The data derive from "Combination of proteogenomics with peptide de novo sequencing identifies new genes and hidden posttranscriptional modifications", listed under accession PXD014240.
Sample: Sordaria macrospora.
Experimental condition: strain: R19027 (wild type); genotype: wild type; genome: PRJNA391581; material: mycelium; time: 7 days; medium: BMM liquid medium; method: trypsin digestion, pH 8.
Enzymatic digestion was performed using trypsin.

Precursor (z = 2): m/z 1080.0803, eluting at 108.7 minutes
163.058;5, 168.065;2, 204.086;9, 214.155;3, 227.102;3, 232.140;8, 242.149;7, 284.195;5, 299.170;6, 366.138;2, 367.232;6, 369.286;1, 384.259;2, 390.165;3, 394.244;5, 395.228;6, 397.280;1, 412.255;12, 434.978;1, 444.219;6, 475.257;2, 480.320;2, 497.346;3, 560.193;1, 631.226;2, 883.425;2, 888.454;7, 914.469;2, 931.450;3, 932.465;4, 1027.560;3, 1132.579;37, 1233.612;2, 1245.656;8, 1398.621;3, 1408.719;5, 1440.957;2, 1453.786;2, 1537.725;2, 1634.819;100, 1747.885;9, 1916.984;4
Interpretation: QLGLLPEYLPFPYALPDGR
How sure: 99%
Lower-ranked matches: n/a
Elemental formula: C104H155N23O27
Cleavages seen: 10 of 18
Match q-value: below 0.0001
Organism: Sordaria macrospora
Observed mass: 2158.146 Da
Order taken from the database: Q1-L2, P6-E7, P10-F11, P12-L15, P16-D17, G18-R19
Identified fragments: a2 at 214.16, internal PE at 227.10, y2 at 232.14, b2 at 242.15, internal LGL at 284.20, b3 at 299.17, a4 at 384.26, internal PEY at 390.17, b4-H2O at 394.24, b4-NH3 at 395.23, internal LGLL at 397.28, b4 at 412.26, y4 at 444.22, y8 at 888.45, y10 at 1132.58, y11 at 1245.66, y12 at 1408.72, y14 at 1634.82, y15 at 1747.89